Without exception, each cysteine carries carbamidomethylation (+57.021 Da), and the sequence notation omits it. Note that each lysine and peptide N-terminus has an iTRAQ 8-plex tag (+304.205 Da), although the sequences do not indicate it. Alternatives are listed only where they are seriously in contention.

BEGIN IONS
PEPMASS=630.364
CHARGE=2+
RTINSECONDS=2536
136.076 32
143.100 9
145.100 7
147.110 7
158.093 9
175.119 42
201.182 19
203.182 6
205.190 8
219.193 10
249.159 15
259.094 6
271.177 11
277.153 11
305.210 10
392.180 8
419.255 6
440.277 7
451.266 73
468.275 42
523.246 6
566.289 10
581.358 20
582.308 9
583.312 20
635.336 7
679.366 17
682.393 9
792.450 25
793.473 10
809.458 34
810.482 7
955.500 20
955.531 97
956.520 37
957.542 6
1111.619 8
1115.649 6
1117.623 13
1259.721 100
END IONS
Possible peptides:
1) YILDYLR (99%)
Modifications: only the fixed ones | Molecular formula: C53[13C]7H94N13[15N]O15 | Monoisotopic mass: 1258.7228 Da | Share of listed intensity explained: 58%
Ion assignments: 175.119 [y1 +R], 451.266 [y3 +YL], 566.289 [y4 +D], 679.366 [y5 +L], 792.450 [y6 +I], 468.275 [b1 +Y], 581.358 [b2 +I], 809.458 [b4 +LD], 158.093 [y1-NH3], 271.177 [y2-NH3], 440.277 [a1], 1259.721 [parent], 249.159 [YL-CO internal], 277.153 [YL internal], 392.180 [LDY internal], 136.076 [imm. Y], 305.210 [tag ion]

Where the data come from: The biological source of the sample is Felis catus. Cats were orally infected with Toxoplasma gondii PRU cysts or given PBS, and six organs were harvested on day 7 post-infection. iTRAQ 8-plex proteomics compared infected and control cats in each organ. Experimental condition: time: 7 days post-infection. Digestion enzyme: trypsin. For these measurements the instrument was TripleTOF 5600.